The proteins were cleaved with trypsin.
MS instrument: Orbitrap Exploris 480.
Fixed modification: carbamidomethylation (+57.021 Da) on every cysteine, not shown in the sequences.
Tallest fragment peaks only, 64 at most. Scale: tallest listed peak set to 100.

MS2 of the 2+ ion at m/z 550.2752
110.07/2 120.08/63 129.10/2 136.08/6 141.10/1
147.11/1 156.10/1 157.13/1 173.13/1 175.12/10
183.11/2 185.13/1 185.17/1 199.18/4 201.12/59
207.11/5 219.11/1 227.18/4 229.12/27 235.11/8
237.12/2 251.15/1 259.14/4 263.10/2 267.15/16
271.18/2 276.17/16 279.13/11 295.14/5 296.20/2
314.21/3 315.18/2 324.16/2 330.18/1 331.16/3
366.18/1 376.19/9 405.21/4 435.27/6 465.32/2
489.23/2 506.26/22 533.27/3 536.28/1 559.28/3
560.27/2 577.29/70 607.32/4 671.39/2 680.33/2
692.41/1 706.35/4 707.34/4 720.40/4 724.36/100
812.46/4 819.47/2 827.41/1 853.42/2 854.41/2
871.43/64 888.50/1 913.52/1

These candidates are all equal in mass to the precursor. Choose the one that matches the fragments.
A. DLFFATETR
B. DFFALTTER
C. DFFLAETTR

Final answer: A, DLFFATETR. The matched b and y ions number 9 for A, 4 for B and 5 for C.

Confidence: 0.99
Assignments:
175.12	y1
276.17	y2
405.21	y3
506.26	y4
577.29	y5
724.36	y6
871.43	y7
229.12	b2
376.19	b3
259.14	y2-NH3
489.23	y4-NH3
559.28	y5-H2O
560.27	y5-NH3
706.35	y6-H2O
707.34	y6-NH3
853.42	y7-H2O
854.41	y7-NH3
201.12	a2
219.11	internal FA
267.15	internal FF-CO
295.14	internal FF
366.18	internal FFA
120.08	Imm-F